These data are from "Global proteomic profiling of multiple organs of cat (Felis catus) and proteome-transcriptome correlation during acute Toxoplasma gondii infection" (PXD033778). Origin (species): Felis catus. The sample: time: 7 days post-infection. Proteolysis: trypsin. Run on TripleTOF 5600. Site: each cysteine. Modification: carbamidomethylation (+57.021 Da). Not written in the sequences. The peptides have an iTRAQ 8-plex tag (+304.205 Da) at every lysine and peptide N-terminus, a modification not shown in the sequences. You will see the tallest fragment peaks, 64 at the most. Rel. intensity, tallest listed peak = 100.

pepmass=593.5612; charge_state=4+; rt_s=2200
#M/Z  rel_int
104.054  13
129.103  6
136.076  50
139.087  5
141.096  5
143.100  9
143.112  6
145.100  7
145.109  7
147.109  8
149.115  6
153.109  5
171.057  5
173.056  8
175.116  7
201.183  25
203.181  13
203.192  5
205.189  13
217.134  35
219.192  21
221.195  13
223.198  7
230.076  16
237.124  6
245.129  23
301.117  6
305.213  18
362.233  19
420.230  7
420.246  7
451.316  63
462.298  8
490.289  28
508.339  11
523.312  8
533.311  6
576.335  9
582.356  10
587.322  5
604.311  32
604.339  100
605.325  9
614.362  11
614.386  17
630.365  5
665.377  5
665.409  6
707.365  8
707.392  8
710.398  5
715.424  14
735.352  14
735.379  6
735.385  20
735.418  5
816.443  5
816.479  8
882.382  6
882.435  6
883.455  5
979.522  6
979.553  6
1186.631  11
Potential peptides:
1. GQNMLDGGAPFYTTYK (99%)
Formula: C93[13C]14H163N25[15N]2O31S
Mass error: +0.7 ppm
Explained intensity: 53%
From protein: Alpha-methylacyl-CoA racemase (SLC45A2, A0ABI7Y157)
Organism: Felis catus
Neutral mass: 2370.216 Da
Fragment assignments:
| m/z | ion |
|---|---|
| 104.054 | imm(M) |
| 136.076 | imm(Y) |
| 173.056 | DG internal |
| 217.134 | PF-CO internal |
| 230.076 | DGG internal |
| 245.129 | PF internal |
| 301.117 | DGGA internal |
| 305.213 | whole tag |
| 362.233 | b1+ |
| 451.316 | y1+ |
| 462.298 | a2+ |
| 490.289 | b2+ |
| 576.335 | a3+ |
| 604.339 | b3+ |
| 614.386 | y2+ |
| 715.424 | y3+ |
| 735.379 | b4+ |
| 816.479 | y4+ |
| 979.553 | y5+ |